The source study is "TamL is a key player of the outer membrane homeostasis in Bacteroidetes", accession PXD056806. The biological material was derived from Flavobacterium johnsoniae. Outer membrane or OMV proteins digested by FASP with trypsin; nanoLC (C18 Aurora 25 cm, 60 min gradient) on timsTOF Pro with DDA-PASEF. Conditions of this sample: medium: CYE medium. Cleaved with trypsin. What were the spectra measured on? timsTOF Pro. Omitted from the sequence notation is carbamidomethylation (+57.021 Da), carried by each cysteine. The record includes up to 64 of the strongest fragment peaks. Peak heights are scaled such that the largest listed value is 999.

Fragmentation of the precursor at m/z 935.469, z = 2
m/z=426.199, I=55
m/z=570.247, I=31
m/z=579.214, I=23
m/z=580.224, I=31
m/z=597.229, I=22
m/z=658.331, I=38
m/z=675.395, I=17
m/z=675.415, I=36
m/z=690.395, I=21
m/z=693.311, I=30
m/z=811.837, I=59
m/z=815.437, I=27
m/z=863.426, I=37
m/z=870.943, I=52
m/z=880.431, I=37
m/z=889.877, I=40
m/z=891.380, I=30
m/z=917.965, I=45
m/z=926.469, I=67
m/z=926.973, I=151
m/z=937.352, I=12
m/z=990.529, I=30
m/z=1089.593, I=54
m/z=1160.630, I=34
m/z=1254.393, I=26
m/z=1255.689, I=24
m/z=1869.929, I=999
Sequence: ETNDHIAVWEGEKLTK [fairly confident]
Modifications: none; Molecular formula: C82H128N22O28; Calculated mass: 1868.9268 Da; Matched intensity: 75%; Cleavages seen: 6 of 15; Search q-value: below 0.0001; Measured neutral mass: 1868.923 Da
Matched peaks: 579.214 [b5-H2O+]; 597.229 [b5+]; 675.395 [y6+]; 870.943 [y15++]; 880.431 [b8+]; 926.469 [precursor-H2O++]; 926.973 [precursor-NH3++]; 990.529 [y8+]; 1089.593 [y9+]; 1160.630 [y10+]; 1255.689 [y11-H2O+]; 1869.929 [precursor+]